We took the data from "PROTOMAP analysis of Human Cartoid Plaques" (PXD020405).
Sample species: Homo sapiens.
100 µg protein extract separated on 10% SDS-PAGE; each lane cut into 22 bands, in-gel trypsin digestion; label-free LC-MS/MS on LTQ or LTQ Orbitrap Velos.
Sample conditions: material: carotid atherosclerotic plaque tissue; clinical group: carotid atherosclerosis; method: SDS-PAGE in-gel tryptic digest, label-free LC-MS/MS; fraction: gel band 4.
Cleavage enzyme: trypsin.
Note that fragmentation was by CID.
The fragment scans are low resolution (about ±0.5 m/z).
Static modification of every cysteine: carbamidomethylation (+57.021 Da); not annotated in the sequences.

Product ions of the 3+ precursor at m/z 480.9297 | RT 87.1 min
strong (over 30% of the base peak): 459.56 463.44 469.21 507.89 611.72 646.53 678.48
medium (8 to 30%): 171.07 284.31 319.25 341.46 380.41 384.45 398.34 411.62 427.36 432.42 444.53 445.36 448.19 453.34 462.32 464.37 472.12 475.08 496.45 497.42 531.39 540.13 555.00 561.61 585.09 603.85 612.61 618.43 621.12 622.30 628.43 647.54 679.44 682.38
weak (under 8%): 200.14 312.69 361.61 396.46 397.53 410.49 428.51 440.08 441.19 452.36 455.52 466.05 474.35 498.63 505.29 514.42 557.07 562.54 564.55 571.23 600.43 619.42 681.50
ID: AQQVSQ(-nh3)GLDVLTAK
Match probability: 70%
Precursor neutral mass: 1439.767 Da
Annotated peaks: b2 (200.14) | y3 (319.25) | y7++ (380.41) | b8++ (398.34) | b4 (427.36) | b4 13C (428.51) | y4 (432.42) | b5-H2O or b10-H2O++ (496.45) | y10++ (507.89) | y5 (531.39) | y6-H2O (628.43) | y6 (646.53) | y6 13C (647.54) | b7 (682.38)